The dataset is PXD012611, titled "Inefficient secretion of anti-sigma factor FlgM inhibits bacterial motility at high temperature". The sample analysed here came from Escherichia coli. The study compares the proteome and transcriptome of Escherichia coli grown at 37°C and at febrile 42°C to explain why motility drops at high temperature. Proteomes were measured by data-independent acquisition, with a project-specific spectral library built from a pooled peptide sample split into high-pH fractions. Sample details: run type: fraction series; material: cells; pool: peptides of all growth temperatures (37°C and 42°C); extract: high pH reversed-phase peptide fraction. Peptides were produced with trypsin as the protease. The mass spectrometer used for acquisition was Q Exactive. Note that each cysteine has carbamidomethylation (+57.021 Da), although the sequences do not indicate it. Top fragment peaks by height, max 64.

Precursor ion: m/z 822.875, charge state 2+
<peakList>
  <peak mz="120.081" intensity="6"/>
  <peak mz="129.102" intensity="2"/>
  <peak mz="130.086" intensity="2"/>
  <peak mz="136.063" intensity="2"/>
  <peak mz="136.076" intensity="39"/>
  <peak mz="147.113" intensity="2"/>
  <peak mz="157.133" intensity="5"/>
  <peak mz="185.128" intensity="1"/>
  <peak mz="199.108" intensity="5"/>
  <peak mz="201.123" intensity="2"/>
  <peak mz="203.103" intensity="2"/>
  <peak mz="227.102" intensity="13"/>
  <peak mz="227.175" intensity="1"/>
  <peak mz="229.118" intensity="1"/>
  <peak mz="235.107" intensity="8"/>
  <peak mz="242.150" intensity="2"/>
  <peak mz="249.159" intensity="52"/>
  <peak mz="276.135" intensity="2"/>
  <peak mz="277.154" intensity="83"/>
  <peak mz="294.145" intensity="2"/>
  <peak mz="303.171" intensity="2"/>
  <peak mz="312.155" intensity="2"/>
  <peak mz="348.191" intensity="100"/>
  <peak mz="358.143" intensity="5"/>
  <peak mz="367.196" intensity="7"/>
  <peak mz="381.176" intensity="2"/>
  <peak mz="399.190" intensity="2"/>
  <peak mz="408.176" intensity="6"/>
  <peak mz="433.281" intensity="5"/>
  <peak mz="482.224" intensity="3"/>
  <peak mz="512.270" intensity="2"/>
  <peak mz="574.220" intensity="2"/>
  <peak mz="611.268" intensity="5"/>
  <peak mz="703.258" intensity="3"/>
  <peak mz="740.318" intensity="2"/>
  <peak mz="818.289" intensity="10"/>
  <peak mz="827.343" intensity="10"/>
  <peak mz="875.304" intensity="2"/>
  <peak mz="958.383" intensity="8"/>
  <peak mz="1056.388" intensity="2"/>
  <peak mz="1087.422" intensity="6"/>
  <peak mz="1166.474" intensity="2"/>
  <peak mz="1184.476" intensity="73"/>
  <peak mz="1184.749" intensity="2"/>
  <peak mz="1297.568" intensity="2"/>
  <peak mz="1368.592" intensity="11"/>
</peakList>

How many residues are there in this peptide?
Residues: 14.

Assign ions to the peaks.
y1 +K 147.11, y3 +GY 367.20, y4 +D 482.22, y5 +E 611.27, y6 +E 740.32, y7 +S 827.34, y8 +M 958.38, y9 +E 1087.42, y10 +P 1184.48, y11 +L 1297.57, y12 +A 1368.59, b2 +IY 277.15, b3 +A 348.19, y1-H2O 129.10, y1-NH3 130.09, y10-H2O 1166.47, a2 249.16, internal-AL-CO 157.13, internal-AL 185.13, internal-PE-CO 199.11, internal-PE 227.10, internal-YA 235.11, internal-PEM 358.14, internal-PEMSE 574.22, internal-PEMSEE 703.26, Imm-Y 136.08

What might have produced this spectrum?
IYALPEMSEEDGYK
Posterior probability: 99%
Other possibilities: none found

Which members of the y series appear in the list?
y1, y3, y4, y5, y6, y7, y8, y9, y10, y11 and y12.

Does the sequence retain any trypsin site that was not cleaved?
None present.

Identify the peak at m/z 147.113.
What appears at m/z 147.113 is y1, namely the last residue (K), charge 1+.